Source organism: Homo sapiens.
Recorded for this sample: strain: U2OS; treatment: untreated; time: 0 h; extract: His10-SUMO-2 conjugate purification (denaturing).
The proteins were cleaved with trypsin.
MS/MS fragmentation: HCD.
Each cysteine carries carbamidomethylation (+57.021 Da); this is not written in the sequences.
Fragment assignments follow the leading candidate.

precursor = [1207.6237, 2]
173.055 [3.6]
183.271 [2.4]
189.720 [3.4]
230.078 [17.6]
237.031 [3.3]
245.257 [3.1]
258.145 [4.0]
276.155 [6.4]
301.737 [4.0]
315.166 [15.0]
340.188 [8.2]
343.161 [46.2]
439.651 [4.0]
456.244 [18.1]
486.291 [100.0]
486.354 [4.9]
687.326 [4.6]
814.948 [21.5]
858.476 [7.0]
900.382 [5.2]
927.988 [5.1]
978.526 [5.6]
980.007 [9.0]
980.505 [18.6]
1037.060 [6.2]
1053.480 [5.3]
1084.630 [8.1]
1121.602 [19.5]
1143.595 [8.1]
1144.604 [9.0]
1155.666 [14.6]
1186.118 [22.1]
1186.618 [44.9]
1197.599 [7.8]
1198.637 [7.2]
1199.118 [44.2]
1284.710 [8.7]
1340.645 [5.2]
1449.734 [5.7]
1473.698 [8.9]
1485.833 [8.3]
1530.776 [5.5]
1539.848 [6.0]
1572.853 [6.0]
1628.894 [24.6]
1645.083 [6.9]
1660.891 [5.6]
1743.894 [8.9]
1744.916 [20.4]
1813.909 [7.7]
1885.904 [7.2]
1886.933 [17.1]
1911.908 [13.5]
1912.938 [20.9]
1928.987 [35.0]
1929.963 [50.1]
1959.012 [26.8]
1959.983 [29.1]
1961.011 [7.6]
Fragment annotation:
276.155  y2
486.291  y4
858.476  y7
1084.630  y9
1155.666  y10
1284.710  y11
1628.894  y15
814.948  y15^2
1743.894  y16
1959.012  y18
980.007  y18^2
1121.602  y21^2
173.055  b1
230.078  b2
343.161  b3
456.244  b4
1813.909  b17
1928.987  b18
258.145  y2-H2O
927.988  y17-NH3^2
1911.908  b18-NH3
315.166  a3
1198.637  precursor-H2O^2
1199.118  precursor-NH3^2
340.188  int. PLE
980.505  y18^2 M+1
Proposed peptide: (carb)-EGLISQDGSSLEALLRTDPLEK
How sure: almost certain, 99%
Lower-ranked matches: none
Elemental formula: C102H172N28O39; Error: -0.3 ppm; Share of listed intensity explained: 58%; Bond coverage: 13 of 21; Organism: Homo sapiens; Neutral mass: 2413.233 Da; Residues whose order the peaks leave open: S5-Q6, G8-L11, R16-T17, P19-L20, E21-K22